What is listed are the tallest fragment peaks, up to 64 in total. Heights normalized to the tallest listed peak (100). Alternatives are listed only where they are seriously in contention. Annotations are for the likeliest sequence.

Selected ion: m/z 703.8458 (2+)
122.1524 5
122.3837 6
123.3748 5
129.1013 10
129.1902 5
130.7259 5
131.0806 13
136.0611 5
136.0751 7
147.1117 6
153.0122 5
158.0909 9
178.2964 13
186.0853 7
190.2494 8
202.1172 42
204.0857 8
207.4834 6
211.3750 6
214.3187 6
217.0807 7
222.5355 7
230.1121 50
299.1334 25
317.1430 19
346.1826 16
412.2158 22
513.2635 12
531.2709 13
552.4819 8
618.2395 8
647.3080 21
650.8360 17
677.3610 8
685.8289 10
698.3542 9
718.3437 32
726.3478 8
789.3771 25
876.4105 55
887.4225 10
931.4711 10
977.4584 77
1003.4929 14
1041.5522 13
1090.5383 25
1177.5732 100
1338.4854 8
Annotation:
| m/z | ion |
|---|---|
| 346.1826 | y_3 |
| 647.3080 | y_6 |
| 718.3437 | y_7 |
| 789.3771 | y_8 |
| 876.4105 | y_9 |
| 977.4584 | y_10 |
| 1090.5383 | y_11 |
| 1177.5732 | y_12 |
| 230.1121 | b_2 |
| 317.1430 | b_3 |
| 531.2709 | b_5 |
| 158.0909 | y_1-NH3 |
| 299.1334 | b_3-H2O |
| 412.2158 | b_4-H2O |
| 513.2635 | b_5-H2O |
| 131.0806 | a_1 |
| 202.1172 | a_2 |
Proposed sequence: [Carbamidomethyl]-TASLTSAASVDGNR
Reliability: possible
Observed mass: 1405.677 Da

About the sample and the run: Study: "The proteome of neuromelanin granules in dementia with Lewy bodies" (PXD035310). This one is from Homo sapiens. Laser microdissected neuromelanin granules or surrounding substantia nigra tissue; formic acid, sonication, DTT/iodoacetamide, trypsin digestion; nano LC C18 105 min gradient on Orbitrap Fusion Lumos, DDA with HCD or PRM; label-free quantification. Proteolysis was carried out with trypsin. Tandem mass spectra were obtained on Orbitrap Fusion Lumos by means of HCD fragmentation.